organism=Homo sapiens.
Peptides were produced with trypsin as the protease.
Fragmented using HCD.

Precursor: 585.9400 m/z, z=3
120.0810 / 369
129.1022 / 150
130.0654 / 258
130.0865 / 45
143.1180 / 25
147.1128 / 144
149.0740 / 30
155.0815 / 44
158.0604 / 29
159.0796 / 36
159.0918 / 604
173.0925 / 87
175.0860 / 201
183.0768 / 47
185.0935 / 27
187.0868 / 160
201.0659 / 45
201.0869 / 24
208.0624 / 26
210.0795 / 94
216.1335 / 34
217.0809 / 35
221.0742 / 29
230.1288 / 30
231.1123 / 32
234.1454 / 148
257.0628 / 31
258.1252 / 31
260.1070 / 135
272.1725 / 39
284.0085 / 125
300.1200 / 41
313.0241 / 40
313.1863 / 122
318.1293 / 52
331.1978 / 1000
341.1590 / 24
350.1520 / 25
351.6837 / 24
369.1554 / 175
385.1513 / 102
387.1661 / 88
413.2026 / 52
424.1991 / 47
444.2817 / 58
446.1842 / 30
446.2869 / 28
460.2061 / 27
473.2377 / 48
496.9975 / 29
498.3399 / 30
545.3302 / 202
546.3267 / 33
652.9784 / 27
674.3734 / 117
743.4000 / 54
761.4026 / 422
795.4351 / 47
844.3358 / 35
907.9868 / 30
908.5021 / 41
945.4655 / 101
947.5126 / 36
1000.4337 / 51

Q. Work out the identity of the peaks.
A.
ion	m/z
y3+	331.1978
immonium W	159.0918
y7+	761.4026
immonium F	120.0810
y5+	545.3302
b3-H2O+	369.1554
y1-H2O+	129.1022
y2+	234.1454
y1+	147.1128
y3-H2O+	313.1863
y6+	674.3734
b3+	387.1661
a2+	173.0925
y4+	444.2817
y7-H2O+	743.4000
int SET	318.1293
b2-H2O+	183.0768
y1-NH3+	130.0865
int SET-H2O	300.1200
int SE	217.0809
y2-H2O+	216.1335
int AW	258.1252
int AW-CO	230.1288
int PS	185.0935
b2+	201.0869

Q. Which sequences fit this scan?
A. EAWM(+15.99)QFWSETLPSK, probability 99%